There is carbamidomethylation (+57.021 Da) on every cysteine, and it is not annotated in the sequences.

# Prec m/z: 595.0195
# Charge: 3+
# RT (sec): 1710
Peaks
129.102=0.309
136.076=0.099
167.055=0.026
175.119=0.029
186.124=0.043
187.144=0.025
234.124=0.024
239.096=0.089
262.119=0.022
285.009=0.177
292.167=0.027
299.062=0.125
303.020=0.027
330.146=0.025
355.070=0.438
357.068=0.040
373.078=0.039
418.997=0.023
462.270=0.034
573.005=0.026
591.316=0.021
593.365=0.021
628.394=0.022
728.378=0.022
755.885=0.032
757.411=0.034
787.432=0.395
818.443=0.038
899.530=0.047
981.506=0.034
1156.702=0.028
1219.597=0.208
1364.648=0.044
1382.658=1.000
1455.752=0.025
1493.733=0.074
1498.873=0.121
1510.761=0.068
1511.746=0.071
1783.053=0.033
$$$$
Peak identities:
mz,ion
129.102,a2
628.394,y11++
757.411,y6-NH3
1156.702,y10
1498.873,y13
1783.053,precursor
Top candidate: VGKNEVAVVLRVDKEK
Estimated confidence: 0.60

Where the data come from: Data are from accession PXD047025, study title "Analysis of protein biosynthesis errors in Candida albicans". The origin of the sample is Candida albicans. Experimental condition: strain: T0; genotype: wild type; material: cells; medium: YPD; time: exponential phase (OD 1.0-1.5). Proteins were cut into peptides with trypsin. The peptides were measured on Q Exactive.